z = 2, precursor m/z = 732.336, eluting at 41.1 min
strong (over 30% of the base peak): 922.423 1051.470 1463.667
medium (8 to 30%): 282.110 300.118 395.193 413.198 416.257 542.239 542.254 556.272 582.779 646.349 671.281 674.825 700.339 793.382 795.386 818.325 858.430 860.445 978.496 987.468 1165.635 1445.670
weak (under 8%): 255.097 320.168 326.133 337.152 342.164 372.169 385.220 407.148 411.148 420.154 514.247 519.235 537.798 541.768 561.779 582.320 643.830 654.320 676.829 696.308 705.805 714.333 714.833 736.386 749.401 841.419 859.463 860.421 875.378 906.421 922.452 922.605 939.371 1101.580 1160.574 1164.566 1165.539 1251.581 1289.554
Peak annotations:
p 1463.667
y9 1051.470
y8 922.423
y6 646.349
y4 416.257
y9-CH4SO 987.468
y8-CH4SO 858.430
b6 671.281
b5 542.239
b4-H2O 395.193
b3 300.118
b3-H2O 282.110
y12++ 674.825
b7 818.325
p-CH4SO++ 700.339
b4 413.198
y7 793.382
y10++ 582.779
a5 514.247
y11 1251.581
y10 1164.566
b12 1289.554
Possible sequences:
  DPSLEEM(+15.99)TEAAVR: 0.99
PTMs: oxidation on M7
Elemental formula: C59H98N16O25S
Backbone bonds with an ion: 9 of 12
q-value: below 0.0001
Protein match: alkaline phosphatase (LOC516378, E1BJE3)
Organism: Bos taurus

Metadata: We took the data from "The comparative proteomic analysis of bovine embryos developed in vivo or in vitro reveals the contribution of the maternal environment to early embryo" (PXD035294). The sample was sourced from Bos taurus. The study compares the proteome of bovine embryos developed in vivo (recovered from superovulated, inseminated donors) with embryos produced in vitro, to assess the maternal contribution to early development. Pools of 4 grade-1 embryos at five stages (4-6 cell, 8-12 cell, morula, compact morula, blastocyst) were analysed by label-free quantitative nanoLC-MS/MS, with 3-4 pools per origin and stage. Pools of 4 embryos lysed and digested with trypsin/LysC using the PreOmics iST kit; one embryo equivalent loaded on an Aurora C18 column, 120 min nanoElute gradient, timsTOF Pro PASEF DDA, spectral-count label-free quantification. Sample details: material: pool of 4 embryos; time: blastocyst. Enzyme: trypsin. Instrument of acquisition: timsTOF.